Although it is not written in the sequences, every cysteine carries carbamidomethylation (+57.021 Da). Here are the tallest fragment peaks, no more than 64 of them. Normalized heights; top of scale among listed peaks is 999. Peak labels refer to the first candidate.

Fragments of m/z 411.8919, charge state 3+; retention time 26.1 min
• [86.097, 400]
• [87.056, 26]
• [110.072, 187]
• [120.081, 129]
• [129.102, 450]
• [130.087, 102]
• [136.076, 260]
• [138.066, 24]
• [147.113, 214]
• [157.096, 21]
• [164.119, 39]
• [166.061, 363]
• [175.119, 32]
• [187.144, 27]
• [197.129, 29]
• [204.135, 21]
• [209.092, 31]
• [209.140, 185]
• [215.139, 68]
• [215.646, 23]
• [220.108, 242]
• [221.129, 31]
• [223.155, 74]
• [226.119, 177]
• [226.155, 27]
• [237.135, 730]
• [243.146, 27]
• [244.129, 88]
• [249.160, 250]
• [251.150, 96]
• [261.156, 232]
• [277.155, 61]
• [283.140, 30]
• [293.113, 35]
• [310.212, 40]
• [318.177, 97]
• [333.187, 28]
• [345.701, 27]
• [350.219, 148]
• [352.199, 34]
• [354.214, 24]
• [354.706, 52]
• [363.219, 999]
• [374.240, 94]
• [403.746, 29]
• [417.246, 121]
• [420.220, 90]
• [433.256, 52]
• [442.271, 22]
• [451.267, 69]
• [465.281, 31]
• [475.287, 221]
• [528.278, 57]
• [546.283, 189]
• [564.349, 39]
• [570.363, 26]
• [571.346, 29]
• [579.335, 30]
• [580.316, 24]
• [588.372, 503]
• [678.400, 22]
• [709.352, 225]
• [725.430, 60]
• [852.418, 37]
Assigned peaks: 175.119 y_1 +R, 333.187 y_3 +GT, 420.220 y_4 +S, 852.418 y_8, 157.096 b_2 +VG, 129.102 a_2, 226.155 a_3, 120.081 F immonium
Peptide call: VGPKPSTFSGTR, probable, 90%
PTMs: none; Elemental formula: C54H88N16O17; Calculated mass: 1232.6513 Da; Error: +2.1 ppm; Taxon: Ectocarpus siliculosus; Neutral mass: 1232.654 Da; Residues the ladder does not order: V1-G2, P3-K4, P5-F8, G10-T11
Likely also present: VHITLNK, 2+, precursor 412.75. Ions: 147.113 y_1, 237.135 b_2, 261.156 y_2, 350.219 b_3, 374.240 y_3, 451.267 b_4, 475.287 y_4, 564.349 b_5, 588.372 y_5, 725.430 y_6

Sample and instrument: Sampled organism(s): Ectocarpus siliculosus. Digested with trypsin. Setup: Q Exactive HF-X, HCD.